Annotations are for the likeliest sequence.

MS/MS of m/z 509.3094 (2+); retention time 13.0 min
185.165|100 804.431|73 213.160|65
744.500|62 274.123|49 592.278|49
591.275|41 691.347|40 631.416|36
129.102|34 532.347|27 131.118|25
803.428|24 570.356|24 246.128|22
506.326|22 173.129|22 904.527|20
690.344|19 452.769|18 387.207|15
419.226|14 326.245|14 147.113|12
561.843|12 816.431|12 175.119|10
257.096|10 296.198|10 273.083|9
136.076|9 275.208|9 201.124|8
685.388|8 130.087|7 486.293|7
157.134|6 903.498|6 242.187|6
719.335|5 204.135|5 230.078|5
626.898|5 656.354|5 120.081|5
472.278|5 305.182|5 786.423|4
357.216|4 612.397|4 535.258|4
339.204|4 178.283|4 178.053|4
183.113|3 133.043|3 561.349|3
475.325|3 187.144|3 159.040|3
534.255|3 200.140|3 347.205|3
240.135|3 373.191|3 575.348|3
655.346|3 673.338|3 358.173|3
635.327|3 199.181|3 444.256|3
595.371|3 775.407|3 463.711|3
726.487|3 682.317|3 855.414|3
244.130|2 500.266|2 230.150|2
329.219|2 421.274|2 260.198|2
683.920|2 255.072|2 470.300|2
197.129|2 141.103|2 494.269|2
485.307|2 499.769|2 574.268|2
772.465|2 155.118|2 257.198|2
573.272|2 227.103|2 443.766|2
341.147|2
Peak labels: 129.102 (y1-18), 130.087 (y1-17), 133.043 (immonium C(cam)), 147.113 (y1), 244.130 (internal VGS), 246.128 (a2), 257.198 (y2-18), 274.123 (b2), 275.208 (y2), 329.219 (internal SLK), 357.216 (internal LVGS), 373.191 (internal C(+57.02)LV), 387.207 (b3), 443.766 (y8-18^2+), 444.256 (y8-17^2+), 452.769 (y8^2+), 475.325 (y4), 532.347 (y5), 631.416 (y6), 726.487 (y7-18), 744.500 (y7), 904.527 (y8)
Best match: LC(+57.02)LVGSLKK, 99%
Modified residues: carbamidomethylation on C2; Chemical formula: C45H84N12O12S; Share of listed intensity explained: 30%; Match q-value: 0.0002; Precursor neutral mass: 1016.604 Da; Order taken from the database: S6-L7

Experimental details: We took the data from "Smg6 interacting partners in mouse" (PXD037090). The analysed material came from Mus musculus. Sample details: material: chromatoid body from testis; genotype: control (Smg6 floxed, Ngn3-Cre negative); extract: DDX4 immunoprecipitation (chromatoid body isolation). Proteolytic enzyme: trypsin. Instrument and fragmentation method: LTQ Orbitrap Elite, HCD.